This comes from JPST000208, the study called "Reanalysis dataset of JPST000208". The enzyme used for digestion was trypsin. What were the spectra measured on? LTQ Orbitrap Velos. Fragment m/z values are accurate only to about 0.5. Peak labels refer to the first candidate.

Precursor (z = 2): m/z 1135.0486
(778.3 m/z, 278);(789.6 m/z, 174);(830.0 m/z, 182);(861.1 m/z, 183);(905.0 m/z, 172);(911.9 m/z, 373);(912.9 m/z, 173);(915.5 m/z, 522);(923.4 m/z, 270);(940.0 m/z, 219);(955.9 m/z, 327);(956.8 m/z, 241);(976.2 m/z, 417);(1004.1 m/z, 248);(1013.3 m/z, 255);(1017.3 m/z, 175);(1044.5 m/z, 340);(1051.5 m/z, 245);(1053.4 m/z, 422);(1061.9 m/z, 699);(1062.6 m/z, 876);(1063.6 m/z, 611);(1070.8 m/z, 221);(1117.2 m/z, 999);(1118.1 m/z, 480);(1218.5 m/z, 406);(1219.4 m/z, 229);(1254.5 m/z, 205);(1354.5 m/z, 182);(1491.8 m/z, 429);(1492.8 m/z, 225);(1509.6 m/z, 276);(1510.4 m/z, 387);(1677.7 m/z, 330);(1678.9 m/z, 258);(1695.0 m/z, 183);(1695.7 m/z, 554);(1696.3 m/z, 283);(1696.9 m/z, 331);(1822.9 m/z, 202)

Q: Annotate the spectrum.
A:
778.3  y7
915.5  y8
1062.6  y9
1218.5  y11
1509.6  y13
1695.7  y15
955.9  y17++
1013.3  y18++
923.4  b8
1051.5  b9
1354.5  b12
1491.8  b13
976.2  b17++
1061.9  b19++
1004.1  y18-H2O++
1063.6  y9 isotope
1219.4  y11 isotope
1492.8  b13 isotope

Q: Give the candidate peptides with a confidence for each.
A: LMNSKGEYQGVFHC(cam)AVETAK
Chance of being right: 0.99

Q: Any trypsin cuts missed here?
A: 1 in total, after K5.

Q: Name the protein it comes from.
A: Mitochondrial dicarboxylate carrier (SLC25A10, Q9UBX3), residues 227 to 246.

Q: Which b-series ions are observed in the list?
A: b8, b9, b12, b13, b17 and b19.